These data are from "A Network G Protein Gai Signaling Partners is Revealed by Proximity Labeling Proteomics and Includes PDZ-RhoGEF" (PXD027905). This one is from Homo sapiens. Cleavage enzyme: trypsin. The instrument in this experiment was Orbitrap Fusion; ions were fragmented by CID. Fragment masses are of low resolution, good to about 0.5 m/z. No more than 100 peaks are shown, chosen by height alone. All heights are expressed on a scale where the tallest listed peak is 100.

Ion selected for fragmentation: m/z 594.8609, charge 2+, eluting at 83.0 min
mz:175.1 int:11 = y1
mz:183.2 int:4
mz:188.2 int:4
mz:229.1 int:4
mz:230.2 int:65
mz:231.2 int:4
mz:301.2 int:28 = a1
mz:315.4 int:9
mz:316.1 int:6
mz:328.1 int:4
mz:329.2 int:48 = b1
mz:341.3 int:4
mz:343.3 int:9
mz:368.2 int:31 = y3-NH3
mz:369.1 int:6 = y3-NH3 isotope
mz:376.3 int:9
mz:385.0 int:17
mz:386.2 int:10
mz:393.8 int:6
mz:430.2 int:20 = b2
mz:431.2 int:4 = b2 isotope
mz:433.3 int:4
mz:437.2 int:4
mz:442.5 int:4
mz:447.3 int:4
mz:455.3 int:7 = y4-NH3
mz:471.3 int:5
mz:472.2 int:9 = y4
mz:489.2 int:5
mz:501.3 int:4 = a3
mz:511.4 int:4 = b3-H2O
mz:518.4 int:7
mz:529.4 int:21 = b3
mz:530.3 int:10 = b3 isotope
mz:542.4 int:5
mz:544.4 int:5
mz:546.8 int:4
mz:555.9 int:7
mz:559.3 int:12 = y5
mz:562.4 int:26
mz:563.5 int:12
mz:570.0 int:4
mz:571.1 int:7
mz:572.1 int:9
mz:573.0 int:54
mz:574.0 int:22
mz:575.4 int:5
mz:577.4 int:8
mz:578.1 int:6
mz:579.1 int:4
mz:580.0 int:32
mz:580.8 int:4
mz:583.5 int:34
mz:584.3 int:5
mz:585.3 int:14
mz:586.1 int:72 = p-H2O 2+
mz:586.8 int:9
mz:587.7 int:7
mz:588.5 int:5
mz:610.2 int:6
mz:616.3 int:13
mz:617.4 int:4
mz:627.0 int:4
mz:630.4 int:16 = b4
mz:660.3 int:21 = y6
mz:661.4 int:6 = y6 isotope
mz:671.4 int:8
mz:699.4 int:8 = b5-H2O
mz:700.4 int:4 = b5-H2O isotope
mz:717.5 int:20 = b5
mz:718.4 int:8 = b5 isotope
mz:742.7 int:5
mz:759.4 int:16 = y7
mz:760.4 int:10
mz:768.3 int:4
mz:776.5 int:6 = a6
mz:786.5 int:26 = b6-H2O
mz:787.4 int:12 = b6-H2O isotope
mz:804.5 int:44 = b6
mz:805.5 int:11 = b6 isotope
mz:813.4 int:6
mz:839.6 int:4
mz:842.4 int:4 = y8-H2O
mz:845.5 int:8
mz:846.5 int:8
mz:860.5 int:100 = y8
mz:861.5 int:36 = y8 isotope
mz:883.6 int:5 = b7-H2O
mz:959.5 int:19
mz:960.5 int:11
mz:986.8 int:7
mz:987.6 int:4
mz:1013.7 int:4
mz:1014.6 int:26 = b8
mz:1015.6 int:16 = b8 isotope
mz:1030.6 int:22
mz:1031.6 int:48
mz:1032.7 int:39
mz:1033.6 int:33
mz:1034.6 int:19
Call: [+229.1629]-VTVTSSPIR - 0.99
Elemental formula: C49[13C]4H94N13[15N]O16
Error: -0.4 ppm
Bond coverage: 7 of 8
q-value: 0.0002
Source protein: Golgin-45 (BLZF1, Q9H2G9)
Location: 10-18
Residues whose order the peaks leave open: P7-I8